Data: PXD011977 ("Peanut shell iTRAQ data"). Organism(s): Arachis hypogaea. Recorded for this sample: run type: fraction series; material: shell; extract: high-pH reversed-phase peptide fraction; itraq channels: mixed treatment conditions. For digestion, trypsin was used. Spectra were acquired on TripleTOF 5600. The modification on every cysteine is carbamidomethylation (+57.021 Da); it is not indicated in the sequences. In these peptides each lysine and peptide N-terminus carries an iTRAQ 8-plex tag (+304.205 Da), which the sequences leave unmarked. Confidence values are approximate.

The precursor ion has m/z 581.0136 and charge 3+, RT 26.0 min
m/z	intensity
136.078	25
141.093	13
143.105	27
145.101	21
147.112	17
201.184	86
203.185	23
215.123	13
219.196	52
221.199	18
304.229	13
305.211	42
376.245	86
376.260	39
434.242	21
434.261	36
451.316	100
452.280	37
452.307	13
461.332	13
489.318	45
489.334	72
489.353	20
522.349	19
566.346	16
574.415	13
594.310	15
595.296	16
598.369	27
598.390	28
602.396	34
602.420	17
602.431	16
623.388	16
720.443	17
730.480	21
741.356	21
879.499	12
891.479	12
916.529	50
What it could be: {"ALIQADVQFK": "99%"}
Modified residues: only the fixed ones | Molecular formula: C66[13C]14H133N19[15N]2O21 | Share of listed intensity explained: 37% | Cleavages seen: 7 of 9 | Protein match: Signal recognition particle 54 kDa protein (Ahy_B05g074560, A0A444YZJ2) | Residues: 38-47 | Organism: Arachis hypogaea | Precursor neutral mass: 1740.019 Da
Assignments: y1 451.316; y2 598.390; b1 376.245; b2 489.334; b3 602.420; b4 730.480; b6 916.529; a2 461.332; a3 574.415; intact tag 305.211